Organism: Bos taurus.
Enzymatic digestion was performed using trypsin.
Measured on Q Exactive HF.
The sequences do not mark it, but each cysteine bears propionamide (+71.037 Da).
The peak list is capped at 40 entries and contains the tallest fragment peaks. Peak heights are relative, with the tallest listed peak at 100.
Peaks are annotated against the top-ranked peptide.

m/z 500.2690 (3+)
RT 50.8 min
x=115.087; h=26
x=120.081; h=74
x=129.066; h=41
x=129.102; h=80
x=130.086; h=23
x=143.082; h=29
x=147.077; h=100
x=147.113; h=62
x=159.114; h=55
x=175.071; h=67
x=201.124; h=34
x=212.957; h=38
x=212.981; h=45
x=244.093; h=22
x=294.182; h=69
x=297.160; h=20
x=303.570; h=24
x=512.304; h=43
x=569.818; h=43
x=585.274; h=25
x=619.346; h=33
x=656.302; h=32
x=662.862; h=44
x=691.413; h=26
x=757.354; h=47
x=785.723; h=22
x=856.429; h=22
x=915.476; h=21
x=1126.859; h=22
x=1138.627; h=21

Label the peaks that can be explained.
147.113 [y1 +K] | 294.182 [y2 +F] | 691.413 [y6] | 512.304 [y9^2 +GFK] | 1138.627 [y10 +D] | 569.818 [y10^2] | 619.346 [y11^2 +V] | 662.862 [y12^2 +S] | 175.071 [b2 +SS] | 129.102 [y1-H2O] | 130.086 [y1-NH3] | 244.093 [b3-H2O] | 147.077 [a2] | 120.081 [F immonium]

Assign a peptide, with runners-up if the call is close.
SSSVDGFKANLVFK (confidence 0.99)

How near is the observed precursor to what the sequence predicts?
The m/z should be 500.2682 in theory, so the error is +1.6 ppm.

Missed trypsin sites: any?
The sequence shows 1: after K8.